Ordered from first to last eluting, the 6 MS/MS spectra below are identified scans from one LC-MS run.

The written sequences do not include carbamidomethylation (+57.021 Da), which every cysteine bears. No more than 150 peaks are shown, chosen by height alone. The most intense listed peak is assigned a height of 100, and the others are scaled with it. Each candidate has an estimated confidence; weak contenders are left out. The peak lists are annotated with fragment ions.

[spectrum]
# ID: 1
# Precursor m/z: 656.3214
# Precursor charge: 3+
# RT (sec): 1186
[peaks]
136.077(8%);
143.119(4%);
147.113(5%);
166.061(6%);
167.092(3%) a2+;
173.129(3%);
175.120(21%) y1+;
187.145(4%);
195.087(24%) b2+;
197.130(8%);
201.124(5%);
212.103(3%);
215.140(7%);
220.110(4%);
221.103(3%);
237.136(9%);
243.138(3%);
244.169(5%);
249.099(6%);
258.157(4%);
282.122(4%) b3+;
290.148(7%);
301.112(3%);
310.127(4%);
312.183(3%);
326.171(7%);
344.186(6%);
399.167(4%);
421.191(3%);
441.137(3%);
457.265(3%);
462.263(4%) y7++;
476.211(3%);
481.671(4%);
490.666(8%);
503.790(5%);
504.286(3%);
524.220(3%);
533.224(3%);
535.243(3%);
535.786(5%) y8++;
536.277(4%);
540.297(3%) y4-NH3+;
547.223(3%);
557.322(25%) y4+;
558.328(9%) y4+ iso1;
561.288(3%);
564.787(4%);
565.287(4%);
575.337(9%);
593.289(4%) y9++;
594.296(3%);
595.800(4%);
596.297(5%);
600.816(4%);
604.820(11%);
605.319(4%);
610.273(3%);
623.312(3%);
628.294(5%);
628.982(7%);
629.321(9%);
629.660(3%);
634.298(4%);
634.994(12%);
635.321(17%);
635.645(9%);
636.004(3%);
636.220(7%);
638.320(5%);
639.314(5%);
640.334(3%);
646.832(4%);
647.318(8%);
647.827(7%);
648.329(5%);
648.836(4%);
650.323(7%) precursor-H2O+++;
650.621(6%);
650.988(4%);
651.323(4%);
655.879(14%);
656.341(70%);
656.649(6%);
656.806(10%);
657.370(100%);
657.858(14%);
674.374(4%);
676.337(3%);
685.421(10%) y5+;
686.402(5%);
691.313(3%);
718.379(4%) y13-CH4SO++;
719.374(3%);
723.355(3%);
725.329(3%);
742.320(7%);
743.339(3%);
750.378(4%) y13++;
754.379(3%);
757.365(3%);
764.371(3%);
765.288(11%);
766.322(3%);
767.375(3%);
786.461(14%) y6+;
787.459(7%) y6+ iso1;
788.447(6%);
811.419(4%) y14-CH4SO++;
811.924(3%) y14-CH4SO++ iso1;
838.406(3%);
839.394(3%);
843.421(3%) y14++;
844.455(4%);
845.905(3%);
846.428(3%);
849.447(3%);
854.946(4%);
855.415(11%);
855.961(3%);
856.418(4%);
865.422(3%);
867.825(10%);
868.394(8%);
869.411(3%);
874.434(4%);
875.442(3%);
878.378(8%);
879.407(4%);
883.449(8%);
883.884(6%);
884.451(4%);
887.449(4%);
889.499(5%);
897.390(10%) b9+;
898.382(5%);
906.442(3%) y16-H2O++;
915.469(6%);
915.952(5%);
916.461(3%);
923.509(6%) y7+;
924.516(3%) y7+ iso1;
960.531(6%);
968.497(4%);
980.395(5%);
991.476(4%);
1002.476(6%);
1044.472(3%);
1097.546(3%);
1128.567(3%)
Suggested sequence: HGSWGSGLDM[Oxidation]HTKPWVR - secure

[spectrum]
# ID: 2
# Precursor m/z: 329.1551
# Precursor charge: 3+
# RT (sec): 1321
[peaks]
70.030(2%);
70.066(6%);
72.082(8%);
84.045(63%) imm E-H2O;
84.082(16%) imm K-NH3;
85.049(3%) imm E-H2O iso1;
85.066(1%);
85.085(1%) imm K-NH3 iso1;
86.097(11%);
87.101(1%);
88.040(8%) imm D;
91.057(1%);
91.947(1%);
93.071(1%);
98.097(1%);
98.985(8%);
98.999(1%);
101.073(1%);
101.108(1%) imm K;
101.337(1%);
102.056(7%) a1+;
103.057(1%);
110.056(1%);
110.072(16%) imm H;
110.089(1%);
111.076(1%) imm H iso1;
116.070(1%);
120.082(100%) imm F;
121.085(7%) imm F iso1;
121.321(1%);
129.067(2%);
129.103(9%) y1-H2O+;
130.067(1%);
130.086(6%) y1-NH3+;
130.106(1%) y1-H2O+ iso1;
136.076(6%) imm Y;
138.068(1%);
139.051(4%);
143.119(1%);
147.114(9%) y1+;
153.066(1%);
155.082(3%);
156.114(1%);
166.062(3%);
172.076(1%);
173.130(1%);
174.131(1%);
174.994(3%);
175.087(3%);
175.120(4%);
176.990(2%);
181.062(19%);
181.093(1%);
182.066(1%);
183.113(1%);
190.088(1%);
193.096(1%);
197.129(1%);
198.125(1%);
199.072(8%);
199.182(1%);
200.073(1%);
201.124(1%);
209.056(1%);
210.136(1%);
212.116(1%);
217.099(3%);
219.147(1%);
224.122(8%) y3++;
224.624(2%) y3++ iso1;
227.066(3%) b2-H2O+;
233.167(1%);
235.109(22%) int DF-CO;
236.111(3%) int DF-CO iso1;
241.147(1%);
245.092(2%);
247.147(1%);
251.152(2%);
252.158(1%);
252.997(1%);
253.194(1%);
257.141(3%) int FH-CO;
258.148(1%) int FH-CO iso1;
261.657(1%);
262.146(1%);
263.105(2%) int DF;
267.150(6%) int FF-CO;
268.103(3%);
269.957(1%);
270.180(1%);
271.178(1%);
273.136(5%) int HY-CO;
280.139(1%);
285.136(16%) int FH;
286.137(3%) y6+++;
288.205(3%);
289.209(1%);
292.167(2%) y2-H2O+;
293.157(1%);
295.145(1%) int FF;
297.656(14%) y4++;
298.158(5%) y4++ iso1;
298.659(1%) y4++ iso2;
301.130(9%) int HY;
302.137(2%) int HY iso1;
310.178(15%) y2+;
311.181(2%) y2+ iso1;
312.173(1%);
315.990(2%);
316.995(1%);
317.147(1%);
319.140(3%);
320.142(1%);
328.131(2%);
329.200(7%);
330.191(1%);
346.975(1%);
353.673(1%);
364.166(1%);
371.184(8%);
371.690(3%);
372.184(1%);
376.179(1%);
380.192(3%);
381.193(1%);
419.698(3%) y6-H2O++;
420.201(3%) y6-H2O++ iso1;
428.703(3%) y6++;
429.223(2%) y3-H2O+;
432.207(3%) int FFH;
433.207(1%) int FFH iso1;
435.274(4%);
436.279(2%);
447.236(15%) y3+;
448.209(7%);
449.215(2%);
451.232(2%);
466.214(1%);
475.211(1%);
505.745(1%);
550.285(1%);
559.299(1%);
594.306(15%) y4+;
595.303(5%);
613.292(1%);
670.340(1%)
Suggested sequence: EDFFHYK - secure

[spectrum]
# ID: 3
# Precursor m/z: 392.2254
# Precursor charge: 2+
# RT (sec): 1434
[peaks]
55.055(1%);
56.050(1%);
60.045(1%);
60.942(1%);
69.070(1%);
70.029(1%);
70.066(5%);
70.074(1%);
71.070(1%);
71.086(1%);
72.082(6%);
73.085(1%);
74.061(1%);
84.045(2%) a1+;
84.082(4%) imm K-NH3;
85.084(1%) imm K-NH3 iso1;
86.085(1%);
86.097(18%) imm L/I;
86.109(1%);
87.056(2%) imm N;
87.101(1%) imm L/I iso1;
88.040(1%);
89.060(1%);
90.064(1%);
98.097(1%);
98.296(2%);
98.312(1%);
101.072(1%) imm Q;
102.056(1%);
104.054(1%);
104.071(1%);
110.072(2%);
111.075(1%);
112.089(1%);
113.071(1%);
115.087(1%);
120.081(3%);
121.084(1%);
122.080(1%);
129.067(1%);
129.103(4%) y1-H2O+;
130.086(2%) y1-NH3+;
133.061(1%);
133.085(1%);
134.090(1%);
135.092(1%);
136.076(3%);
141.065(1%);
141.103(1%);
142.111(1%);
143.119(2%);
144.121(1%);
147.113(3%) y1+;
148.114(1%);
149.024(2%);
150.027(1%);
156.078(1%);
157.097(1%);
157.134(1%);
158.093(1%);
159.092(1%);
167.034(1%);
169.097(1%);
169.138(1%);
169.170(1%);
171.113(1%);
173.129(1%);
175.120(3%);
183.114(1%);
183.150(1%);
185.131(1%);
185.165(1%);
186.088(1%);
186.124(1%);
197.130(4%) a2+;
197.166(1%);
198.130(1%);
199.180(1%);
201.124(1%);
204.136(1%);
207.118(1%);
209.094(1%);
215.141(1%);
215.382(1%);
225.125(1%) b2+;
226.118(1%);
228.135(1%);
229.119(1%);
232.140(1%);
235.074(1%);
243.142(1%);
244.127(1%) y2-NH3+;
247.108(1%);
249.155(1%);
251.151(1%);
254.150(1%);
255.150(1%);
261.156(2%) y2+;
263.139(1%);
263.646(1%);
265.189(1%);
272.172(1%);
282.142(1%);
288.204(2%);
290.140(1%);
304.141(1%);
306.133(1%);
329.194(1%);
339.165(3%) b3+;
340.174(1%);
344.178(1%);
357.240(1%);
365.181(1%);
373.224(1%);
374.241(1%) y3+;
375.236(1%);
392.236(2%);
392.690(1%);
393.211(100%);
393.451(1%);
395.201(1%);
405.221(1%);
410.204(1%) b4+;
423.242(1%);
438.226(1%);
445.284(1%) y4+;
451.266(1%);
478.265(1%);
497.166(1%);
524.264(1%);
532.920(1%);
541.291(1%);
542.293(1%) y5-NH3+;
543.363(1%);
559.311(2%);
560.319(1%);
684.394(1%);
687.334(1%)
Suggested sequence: [Gln->pyro-Glu]-QLNALNK - secure

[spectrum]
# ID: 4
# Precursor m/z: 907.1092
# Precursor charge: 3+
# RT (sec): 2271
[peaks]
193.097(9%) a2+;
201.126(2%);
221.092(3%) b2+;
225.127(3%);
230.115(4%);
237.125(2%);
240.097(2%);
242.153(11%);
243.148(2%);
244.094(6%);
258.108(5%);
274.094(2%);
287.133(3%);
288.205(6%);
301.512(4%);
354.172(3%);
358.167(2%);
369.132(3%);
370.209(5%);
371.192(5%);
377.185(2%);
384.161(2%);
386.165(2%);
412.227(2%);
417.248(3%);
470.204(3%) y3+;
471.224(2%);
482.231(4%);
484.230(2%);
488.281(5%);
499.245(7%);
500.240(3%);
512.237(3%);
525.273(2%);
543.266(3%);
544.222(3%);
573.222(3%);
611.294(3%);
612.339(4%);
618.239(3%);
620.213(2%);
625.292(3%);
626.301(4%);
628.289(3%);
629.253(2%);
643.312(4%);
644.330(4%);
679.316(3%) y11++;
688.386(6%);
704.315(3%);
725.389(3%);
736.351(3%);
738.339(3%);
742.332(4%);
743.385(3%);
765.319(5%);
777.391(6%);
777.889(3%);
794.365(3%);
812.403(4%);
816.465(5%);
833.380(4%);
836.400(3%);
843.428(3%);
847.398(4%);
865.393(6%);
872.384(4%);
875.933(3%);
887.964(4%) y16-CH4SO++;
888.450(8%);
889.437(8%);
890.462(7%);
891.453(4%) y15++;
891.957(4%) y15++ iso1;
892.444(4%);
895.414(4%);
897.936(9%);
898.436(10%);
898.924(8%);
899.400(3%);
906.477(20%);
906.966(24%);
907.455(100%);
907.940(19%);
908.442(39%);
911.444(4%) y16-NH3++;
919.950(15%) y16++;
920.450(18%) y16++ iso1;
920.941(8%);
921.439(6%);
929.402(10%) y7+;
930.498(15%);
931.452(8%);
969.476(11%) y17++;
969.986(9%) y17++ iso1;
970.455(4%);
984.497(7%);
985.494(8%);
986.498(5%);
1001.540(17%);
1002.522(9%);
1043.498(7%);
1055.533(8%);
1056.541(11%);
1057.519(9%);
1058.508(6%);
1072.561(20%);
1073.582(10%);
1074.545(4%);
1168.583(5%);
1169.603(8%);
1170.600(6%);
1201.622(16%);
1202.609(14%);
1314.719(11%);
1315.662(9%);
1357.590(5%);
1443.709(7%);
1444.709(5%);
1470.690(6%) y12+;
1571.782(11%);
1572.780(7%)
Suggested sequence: GYENGNFVGPTIISNVKPNM[Oxidation]TCYK - probable

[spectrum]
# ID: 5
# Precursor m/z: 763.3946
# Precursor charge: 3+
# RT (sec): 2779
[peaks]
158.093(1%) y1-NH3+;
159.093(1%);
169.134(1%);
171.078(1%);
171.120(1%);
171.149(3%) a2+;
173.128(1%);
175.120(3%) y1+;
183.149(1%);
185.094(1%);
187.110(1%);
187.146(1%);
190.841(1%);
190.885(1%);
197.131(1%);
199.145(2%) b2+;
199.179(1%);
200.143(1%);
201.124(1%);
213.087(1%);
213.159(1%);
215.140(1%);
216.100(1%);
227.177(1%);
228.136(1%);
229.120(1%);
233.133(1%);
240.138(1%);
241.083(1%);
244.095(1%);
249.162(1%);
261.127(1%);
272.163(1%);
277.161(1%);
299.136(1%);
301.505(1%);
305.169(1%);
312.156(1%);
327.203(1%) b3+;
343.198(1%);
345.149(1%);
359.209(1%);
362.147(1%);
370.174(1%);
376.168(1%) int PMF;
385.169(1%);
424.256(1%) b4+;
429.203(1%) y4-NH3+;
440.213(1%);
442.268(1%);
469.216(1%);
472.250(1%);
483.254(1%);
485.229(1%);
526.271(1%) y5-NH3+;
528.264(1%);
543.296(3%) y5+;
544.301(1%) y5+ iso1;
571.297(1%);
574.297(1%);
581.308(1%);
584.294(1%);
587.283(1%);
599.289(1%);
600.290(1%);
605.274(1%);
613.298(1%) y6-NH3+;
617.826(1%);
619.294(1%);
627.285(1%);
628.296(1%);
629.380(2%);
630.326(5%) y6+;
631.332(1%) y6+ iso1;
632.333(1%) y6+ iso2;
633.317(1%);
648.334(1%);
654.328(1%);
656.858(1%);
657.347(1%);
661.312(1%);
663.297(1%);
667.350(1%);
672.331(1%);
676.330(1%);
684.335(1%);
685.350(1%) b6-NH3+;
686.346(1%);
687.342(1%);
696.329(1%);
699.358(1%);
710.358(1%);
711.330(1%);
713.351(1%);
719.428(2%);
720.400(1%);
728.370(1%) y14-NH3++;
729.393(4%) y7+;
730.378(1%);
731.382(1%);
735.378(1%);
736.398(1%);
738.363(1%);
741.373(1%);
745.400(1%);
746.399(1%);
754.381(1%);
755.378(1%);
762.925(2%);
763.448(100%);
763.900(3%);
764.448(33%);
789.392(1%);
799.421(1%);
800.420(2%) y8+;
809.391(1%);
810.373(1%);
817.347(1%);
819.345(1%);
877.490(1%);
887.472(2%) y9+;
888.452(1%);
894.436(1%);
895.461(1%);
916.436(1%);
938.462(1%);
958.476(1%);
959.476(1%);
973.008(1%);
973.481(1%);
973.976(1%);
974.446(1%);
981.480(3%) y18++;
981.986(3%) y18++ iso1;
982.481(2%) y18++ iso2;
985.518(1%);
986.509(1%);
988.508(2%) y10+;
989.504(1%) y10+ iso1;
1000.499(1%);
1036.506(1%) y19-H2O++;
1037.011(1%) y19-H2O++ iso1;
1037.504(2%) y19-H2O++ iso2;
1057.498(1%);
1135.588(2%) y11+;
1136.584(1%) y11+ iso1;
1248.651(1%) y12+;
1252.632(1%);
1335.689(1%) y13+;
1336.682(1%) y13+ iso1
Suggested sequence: VVQPMFNHSIFTSAVSPAAER - secure

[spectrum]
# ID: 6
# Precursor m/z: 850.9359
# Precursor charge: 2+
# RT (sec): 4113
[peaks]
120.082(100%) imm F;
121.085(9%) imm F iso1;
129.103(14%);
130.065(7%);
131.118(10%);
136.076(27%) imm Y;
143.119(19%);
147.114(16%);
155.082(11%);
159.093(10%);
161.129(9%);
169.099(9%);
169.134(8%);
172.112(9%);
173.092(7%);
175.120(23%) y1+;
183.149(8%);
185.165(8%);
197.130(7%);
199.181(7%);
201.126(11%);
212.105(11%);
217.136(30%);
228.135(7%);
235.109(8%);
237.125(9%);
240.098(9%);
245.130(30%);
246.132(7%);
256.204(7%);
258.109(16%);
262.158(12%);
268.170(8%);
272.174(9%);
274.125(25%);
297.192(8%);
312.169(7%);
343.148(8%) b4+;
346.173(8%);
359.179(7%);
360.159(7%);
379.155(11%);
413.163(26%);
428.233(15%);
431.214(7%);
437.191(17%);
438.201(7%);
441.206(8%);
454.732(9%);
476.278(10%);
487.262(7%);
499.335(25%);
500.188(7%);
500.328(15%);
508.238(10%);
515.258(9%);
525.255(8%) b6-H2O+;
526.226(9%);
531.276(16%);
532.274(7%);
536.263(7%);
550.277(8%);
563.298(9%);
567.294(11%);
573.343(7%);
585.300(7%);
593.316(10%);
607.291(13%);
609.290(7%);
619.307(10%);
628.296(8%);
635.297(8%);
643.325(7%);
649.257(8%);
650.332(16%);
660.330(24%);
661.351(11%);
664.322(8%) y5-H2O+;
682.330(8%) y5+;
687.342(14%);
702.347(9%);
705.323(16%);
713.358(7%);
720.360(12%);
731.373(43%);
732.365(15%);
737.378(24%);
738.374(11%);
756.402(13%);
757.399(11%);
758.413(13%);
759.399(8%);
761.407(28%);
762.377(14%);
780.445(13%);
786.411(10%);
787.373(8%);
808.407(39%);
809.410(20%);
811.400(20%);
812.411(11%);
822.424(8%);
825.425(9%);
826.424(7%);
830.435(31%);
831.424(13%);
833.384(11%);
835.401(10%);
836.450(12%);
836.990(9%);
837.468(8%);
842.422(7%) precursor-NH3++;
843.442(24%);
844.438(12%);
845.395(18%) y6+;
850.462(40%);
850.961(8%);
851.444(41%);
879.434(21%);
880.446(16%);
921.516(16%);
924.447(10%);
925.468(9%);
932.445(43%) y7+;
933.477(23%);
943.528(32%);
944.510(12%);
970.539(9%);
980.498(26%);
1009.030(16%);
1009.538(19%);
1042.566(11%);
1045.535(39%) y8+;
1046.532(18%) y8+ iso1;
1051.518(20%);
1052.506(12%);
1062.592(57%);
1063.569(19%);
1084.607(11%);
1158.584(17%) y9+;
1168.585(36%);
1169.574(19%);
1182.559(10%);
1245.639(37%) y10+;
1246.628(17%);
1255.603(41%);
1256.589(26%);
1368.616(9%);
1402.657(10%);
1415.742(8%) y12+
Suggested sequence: MGPGLSLISYTFVCR - probable
Probable second peptide in the scan: LCYVALDFEQEMATAASSSSLEK (3+, m/z 850.74): y1+ 147.114, b2+ 274.125, b5+ 607.291, y8+ 808.407, b7+ 835.401, y10+ 980.498, b11+ 1368.616

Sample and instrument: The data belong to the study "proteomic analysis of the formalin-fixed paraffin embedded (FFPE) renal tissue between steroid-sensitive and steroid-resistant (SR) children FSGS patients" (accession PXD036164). Biological source: Homo sapiens. Sample details: material: kidney biopsy, formalin-fixed paraffin-embedded; clinical group: focal segmental glomerulosclerosis (children). Digestion was done with trypsin. Instrument: Q Exactive HF, HCD.